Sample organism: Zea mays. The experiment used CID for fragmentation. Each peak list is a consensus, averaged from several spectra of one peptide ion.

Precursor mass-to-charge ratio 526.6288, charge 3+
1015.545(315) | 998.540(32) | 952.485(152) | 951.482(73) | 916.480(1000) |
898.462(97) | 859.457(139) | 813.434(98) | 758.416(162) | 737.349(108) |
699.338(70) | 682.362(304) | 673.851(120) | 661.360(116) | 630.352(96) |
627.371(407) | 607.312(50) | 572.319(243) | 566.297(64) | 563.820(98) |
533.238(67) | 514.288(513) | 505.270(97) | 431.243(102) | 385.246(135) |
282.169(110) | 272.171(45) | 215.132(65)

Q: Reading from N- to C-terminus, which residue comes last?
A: R = arginine.

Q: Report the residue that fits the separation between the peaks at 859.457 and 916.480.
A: The residue mass of glycine (G) is 57.021, which matches the gap of 57.023.

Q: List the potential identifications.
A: TIGYKVGTMIEIPR, probability 99%

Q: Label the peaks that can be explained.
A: 215.132 -> b2; 272.171 -> y2; 385.246 -> y3; 514.288 -> y4; 563.820 -> y10-NH3++; 572.319 -> y10++; 627.371 -> y5; 673.851 -> y12-NH3++; 682.362 -> y12++; 758.416 -> y6; 859.457 -> y7; 898.462 -> y8-H2O; 916.480 -> y8; 951.482 -> b9; 998.540 -> y9-NH3; 1015.545 -> y9